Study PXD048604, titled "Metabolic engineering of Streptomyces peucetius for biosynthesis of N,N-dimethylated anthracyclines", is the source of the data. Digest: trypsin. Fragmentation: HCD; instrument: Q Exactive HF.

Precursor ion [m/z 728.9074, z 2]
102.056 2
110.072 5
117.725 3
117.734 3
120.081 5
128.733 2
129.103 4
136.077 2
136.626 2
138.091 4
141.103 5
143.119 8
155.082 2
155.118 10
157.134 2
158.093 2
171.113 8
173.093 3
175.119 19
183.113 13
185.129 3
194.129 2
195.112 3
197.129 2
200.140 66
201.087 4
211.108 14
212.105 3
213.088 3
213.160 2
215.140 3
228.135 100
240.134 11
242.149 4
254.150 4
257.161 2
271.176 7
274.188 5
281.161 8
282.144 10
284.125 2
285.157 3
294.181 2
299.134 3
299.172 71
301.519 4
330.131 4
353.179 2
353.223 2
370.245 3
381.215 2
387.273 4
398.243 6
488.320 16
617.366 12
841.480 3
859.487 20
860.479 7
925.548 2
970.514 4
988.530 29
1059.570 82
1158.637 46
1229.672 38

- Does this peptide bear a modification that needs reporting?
  Negative.

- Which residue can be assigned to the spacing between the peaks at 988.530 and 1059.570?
  Observed difference: 71.040. Matching residue: alanine (A). Residue mass: 71.037.

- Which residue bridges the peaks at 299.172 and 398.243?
  The gap comes to 99.071. The residue that fits is valine (V), residue mass 99.068.

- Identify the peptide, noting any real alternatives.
  1) NLAVAEELETLVR (almost certain, 99%)

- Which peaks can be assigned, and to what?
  [(175.119, "y1"), (274.188, "y2"), (387.273, "y3"), (488.320, "y4"), (617.366, "y5"), (859.487, "y7"), (988.530, "y8"), (1059.570, "y9"), (1158.637, "y10"), (1229.672, "y11"), (228.135, "b2"), (299.172, "b3"), (398.243, "b4"), (158.093, "y1-NH3"), (257.161, "y2-NH3"), (370.245, "y3-NH3"), (841.480, "y7-H2O"), (970.514, "y8-H2O"), (211.108, "b2-NH3"), (281.161, "b3-H2O"), (282.144, "b3-NH3"), (381.215, "b4-NH3"), (200.140, "a2"), (271.176, "a3"), (143.119, "int. AV-CO"), (157.134, "int. LA-CO"), (171.113, "int. AV"), (173.093, "int. AE-CO"), (185.129, "int. LA"), (197.129, "int. TL-H2O"), (201.087, "int. AE"), (213.160, "int. LV"), (215.140, "int. TL"), (242.149, "int. AVA"), (330.131, "int. AEE"), (102.056, "E immonium")]

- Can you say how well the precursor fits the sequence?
  Error +4.8 ppm vs. calculated m/z 728.9039.